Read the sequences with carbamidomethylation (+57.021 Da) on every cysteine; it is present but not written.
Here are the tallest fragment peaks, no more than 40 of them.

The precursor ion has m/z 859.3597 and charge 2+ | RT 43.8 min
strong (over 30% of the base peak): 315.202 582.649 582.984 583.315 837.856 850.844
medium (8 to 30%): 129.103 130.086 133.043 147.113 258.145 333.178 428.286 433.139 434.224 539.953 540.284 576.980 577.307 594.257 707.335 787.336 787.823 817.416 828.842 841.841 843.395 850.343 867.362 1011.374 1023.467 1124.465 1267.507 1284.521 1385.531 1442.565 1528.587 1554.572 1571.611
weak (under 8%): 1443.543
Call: [+43.0058]-TCENFRCLCTGEK, probability 0.99
Modifications: carbamylation on the N-terminus | Elemental formula: C67H108N22O25S3 | Theoretical neutral mass: 1716.7018 Da | Precursor mass error: +1.8 ppm | Share of listed intensity explained: 45% | Bond coverage: 9 of 12 | Protein: Peptidyl-prolyl cis-trans isomerase G (PPIG, Q13427) | Protein's organism: Homo sapiens | Precursor neutral mass: 1716.705 Da
Peak labels: 129.103 (y1-H2O); 130.086 (y1-NH3); 133.043 (C(cam) immonium); 147.113 (y1); 258.145 (y2-H2O); 333.178 (y3); 434.224 (y4); 594.257 (y5); 707.335 (y6); 787.336 (y12++); 850.343 (prec-H2O++); 850.844 (prec-NH3++); 867.362 (y7); 1011.374 (b7); 1023.467 (y8); 1124.465 (b8); 1385.531 (b10); 1442.565 (b11); 1554.572 (b12-NH3); 1571.611 (b12)

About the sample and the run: The sample comes from Homo sapiens. Recorded for this sample: strain: U2OS; treatment: untreated; time: 0 h; extract: His10-SUMO-2 conjugate purification (denaturing). Proteins were subjected to digestion with trypsin. The experiment used HCD for fragmentation.